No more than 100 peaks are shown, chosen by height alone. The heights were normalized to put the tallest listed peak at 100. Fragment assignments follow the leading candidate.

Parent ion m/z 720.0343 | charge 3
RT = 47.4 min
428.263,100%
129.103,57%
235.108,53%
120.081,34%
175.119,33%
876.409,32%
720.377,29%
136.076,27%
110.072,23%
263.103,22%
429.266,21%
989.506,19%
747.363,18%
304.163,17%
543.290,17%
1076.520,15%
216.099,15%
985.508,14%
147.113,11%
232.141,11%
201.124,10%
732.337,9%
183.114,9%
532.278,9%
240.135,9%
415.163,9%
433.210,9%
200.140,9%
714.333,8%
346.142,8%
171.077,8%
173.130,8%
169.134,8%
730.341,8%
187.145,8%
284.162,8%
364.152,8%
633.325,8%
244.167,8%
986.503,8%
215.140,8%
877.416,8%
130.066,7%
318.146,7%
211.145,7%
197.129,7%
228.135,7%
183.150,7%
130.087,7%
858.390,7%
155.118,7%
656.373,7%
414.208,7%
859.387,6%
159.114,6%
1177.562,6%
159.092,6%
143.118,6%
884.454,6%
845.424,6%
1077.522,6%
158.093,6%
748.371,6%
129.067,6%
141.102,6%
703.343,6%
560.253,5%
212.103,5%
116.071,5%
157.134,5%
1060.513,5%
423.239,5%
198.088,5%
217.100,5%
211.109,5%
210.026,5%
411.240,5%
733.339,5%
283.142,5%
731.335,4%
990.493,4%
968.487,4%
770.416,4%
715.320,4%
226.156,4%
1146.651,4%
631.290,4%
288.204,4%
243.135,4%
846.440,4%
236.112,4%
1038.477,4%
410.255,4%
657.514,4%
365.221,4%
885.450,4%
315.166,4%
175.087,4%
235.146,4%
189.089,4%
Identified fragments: no ion series assigned
Sequence: unknown
Measured neutral mass: 2157.081 Da

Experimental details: The sample analysed here came from Homo sapiens. The sample: material: nucleus pulposus cells; extract: co-immunoprecipitate, SDS-PAGE in-gel digest. Proteolysis was carried out with trypsin. Acquisition: HCD on Q Exactive.